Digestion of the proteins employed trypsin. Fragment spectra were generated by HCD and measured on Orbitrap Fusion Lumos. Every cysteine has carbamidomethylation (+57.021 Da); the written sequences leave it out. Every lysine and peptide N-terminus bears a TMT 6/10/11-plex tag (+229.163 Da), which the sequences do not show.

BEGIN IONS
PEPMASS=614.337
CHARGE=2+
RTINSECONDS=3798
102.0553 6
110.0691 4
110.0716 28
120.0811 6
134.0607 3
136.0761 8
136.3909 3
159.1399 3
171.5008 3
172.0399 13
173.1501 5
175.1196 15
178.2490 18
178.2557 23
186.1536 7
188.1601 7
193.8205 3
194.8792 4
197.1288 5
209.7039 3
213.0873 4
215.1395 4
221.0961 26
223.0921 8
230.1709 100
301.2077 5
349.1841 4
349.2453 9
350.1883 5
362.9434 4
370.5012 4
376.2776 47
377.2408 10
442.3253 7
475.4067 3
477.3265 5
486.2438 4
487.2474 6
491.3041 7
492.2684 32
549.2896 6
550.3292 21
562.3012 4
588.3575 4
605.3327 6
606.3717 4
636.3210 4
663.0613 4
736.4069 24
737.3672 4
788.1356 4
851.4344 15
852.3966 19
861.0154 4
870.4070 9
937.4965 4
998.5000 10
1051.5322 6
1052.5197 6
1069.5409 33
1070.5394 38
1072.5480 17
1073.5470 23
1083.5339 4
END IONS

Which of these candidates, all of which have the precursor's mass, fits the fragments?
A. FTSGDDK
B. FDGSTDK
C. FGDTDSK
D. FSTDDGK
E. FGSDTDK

Option B.

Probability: 99%
Assigned peaks:
120.0811: F immonium
230.1709: whole tag
349.2453: a1
376.2776: y1
377.2408: b1
491.3041: y2
492.2684: b2
549.2896: b3
605.3327: prec-H2O 2+
636.3210: b4
736.4069: y5
737.3672: b5
851.4344: y6
852.3966: b6